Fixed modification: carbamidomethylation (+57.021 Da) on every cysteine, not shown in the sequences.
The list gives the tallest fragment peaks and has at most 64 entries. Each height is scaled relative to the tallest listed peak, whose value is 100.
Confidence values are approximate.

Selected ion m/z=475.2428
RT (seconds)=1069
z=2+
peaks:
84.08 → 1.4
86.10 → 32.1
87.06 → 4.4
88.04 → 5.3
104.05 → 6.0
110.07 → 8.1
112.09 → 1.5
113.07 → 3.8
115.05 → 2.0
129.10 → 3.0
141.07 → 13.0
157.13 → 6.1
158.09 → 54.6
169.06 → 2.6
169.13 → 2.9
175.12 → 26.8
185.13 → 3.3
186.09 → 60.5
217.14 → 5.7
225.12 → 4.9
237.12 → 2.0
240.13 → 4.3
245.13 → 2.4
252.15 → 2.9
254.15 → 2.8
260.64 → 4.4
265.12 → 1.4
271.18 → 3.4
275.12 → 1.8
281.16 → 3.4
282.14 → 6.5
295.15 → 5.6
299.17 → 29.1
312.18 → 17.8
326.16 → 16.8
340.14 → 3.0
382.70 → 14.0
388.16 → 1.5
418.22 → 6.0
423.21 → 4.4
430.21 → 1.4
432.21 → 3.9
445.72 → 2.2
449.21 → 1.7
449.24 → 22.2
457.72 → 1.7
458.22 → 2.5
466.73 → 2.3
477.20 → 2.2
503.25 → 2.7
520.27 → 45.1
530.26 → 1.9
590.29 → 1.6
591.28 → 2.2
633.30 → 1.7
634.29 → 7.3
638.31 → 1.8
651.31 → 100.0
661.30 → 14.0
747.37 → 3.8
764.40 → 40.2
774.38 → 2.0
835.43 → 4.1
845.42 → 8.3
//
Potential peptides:
1. NAIMAHHR, probability 0.99
Modifications: none; Elemental formula: C39H64N16O10S; Monoisotopic mass: 948.4712 Da; Bond coverage: 7 of 7; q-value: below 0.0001; Measured neutral mass: 948.471 Da; Order not shown by the fragments: none
Explained peaks: 651.31 (y5), 186.09 (b2), 158.09 (a2), 520.27 (y4), 764.40 (y6), 86.10 (imm. L/I), 299.17 (b3), 175.12 (y1), 449.24 (y3), 312.18 (y2), 326.16 (y5(2+)), 382.70 (y6(2+)), 110.07 (imm. H), 634.29 (y5-NH3), 282.14 (b3-NH3), 157.13 (int(AI-CO)), 104.05 (imm. M), 418.22 (y7(2+)), 217.14 (int(IM-CO)), 295.15 (y2-NH3), 260.64 (y4(2+)), 87.06 (a1), 835.43 (y7), 432.21 (y3-NH3), 747.37 (y6-NH3), 281.16 (b3-H2O), 271.18 (a3), 185.13 (int(AI)), 340.14 (int(MAH)), 503.25 (y4-NH3), 169.06 (b2-NH3), 245.13 (int(IM)), 466.73 (prec-NH3(2+)), 477.20 (int(MAHH)), 275.12 (int(HH)), 638.31 (b6), 112.09 (imm. R-NH3), 430.21 (b4)

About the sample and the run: Species of origin: Prevotella intermedia ATCC 25611 = DSM 20706. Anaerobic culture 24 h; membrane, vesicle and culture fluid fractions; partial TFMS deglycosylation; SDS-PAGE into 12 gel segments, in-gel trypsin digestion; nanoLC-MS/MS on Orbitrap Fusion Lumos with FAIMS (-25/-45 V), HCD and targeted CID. Conditions of this sample: strain: ATCC 25611; medium: brain-heart infusion and tryptic soy broth with hemin, vitamin K and cysteine; time: 24 h growth. Peptides were generated by digestion with trypsin. Mass spectrometer used: Orbitrap Fusion Lumos.